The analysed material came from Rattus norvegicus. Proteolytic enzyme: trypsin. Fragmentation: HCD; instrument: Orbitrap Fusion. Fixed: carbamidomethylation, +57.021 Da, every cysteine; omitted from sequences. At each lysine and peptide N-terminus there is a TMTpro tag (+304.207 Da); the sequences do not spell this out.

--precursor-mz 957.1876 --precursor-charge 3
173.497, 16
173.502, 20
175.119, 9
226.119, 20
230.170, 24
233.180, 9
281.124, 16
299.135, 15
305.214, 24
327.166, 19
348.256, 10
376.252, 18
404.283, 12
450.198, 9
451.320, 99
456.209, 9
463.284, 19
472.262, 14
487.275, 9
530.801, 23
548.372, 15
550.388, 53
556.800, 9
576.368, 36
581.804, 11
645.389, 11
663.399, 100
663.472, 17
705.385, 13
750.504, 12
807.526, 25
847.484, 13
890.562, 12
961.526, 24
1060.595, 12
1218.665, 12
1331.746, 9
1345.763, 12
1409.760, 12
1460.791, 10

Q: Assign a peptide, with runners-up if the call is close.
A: ASISPSNVSALEPQTEM[+15.9949]GSIVK
Confidence: 99%

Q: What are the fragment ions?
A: 226.119 -> internal-PQ; 281.124 -> internal-PSN-H2O; 299.135 -> internal-PSN; 305.214 -> cleaved tag; 327.166 -> internal-PQT; 348.256 -> a1; 376.252 -> b1; 451.320 -> y1; 456.209 -> internal-EPQT; 463.284 -> b2; 548.372 -> a3; 550.388 -> y2; 576.368 -> b3; 645.389 -> b4-H2O; 663.399 -> b4; 663.472 -> y3; 705.385 -> y10++; 750.504 -> y4; 807.526 -> y5; 847.484 -> b6; 890.562 -> y6-CH4SO; 961.526 -> b7; 1060.595 -> b8; 1218.665 -> b10; 1331.746 -> b11; 1345.763 -> y10-CH4SO; 1409.760 -> y10; 1460.791 -> b12

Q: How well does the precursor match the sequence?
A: Since the calculated m/z is 957.1873, the error works out to +0.3 ppm.

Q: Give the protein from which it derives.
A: Reticulon-4 (Rtn4, Q9JK11), residues 919 to 940.

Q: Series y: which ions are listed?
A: y1, y2, y3, y4, y5 and y10.